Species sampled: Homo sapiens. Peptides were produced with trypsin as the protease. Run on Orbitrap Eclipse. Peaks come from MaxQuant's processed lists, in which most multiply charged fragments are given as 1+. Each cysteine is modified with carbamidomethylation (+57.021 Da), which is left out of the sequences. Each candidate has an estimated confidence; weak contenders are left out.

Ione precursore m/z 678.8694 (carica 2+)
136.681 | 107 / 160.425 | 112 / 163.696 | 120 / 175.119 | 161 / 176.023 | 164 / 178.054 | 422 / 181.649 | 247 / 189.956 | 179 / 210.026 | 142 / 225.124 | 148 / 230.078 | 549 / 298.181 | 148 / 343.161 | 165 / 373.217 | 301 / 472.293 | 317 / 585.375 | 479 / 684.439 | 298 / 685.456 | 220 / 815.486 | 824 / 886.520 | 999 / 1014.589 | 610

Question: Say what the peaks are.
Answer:
175.12: y1 +R
373.22: y3 +PT
472.29: y4 +V
585.38: y5 +I
684.44: y6 +V
815.49: y7 +M
886.52: y8 +A
1014.59: y9 +Q
230.08: b2 +DN
343.16: b3 +I

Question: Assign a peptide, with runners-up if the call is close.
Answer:
1) DNIQAMVIVPTR	0.99

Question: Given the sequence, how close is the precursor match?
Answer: The calculated m/z equals 678.8688; accordingly, the error equals +0.8 ppm.